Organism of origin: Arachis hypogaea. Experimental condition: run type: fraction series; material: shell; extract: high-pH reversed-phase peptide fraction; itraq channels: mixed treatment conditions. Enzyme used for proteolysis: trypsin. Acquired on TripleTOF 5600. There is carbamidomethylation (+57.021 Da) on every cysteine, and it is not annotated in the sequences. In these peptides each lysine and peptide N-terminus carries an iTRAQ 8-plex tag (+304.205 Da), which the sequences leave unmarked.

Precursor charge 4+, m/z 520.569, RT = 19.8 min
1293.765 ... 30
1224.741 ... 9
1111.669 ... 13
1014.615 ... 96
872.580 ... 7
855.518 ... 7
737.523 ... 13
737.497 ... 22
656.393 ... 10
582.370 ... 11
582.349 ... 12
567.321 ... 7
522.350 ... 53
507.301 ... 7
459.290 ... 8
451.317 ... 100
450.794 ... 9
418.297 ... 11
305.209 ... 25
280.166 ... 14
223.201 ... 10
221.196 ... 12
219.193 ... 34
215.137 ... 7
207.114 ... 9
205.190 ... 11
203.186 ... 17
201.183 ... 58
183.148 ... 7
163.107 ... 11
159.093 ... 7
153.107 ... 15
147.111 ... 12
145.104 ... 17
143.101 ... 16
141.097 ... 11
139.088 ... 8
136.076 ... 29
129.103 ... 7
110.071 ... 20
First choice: KYNPISFVAK
Confidence: 0.99
Not ruled out: none
Modified residues: only the fixed ones | Calculated monoisotopic mass: 2078.2656 Da | Order not shown by the fragments: F7-V8
Ions assigned:
* 136.076 = immonium Y
* 305.209 = whole tag
* 450.794 = b2(2+)
* 451.317 = y1
* 522.350 = y2
* 656.393 = b6(2+)
* 737.523 = b1
* 855.518 = y5
* 872.580 = a2
* 1014.615 = b3
* 1111.669 = b4
* 1224.741 = b5
* 1293.765 = b6-18